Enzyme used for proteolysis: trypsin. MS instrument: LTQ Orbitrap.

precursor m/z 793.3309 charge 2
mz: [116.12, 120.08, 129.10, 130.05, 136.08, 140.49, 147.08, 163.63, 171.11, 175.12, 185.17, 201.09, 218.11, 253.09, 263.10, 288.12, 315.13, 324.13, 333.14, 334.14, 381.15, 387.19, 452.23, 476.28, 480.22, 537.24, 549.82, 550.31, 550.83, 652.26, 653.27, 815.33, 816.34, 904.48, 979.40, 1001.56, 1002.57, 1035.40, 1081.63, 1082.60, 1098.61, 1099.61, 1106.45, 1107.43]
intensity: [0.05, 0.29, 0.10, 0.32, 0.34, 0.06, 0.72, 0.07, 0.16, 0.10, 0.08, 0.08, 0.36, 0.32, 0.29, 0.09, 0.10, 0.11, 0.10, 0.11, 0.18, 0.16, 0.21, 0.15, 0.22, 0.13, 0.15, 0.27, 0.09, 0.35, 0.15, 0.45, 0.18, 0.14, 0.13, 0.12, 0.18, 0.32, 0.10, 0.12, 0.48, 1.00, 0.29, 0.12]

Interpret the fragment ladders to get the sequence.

The precursor has m/z 793.3309 and charge 2+, which gives a neutral mass of 1584.647 Da.

From a start of water plus a proton (19.018), the y ions read from the C-terminal end:
y1 147.08: +128.06 = Q
y2 218.11: +71.03 = A
y3 333.14: +115.03 = D
Delta mass, final y ion to intact peptide (MH+): 1252.51 = a stretch of undetermined residues

b ladder from the N-terminus, baseline proton = 1.007:
b2 253.09: +252.08 = perhaps D + H (order unknown)
b3 324.13: +71.04 = A
b4 381.15: +57.02 = G
b5 480.22: +99.07 = V
b6 537.24: +57.02 = G
b7 652.26: +115.02 = D
b8 815.33: +163.07 = Y
b10 1035.40: +220.07 = perhaps G + Y (order unknown)
b11 1106.45: +71.05 = A

Between the cleavages of b 1106.45 and y 333.14, by the precursor mass: 147.07 = F

Putting the steps together: [252.08 Da]AGVGDY[220.07 Da]AFDAQ. This is not a full sequence.

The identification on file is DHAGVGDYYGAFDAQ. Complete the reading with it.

DH accounts for the 252.08 gap (calc. 252.086).
YG accounts for the 220.07 gap (calc. 220.085).
Calculated mass 1584.648 Da; observed 1584.647 Da.

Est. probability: 0.99
Peak assignments: {"Imm-F": 120.08, "y1-17": 130.05, "Imm-Y": 136.08, "y1": 147.08, "y2-17": 201.09, "y2": 218.11, "b2": 253.09, "FD internal": 263.10, "y3-18": 315.13, "b3": 324.13, "y3": 333.14, "AFD internal": 334.14, "b4": 381.15, "b5": 480.22, "b6": 537.24, "b7": 652.26, "b8": 815.33, "b10": 1035.40, "b11": 1106.45}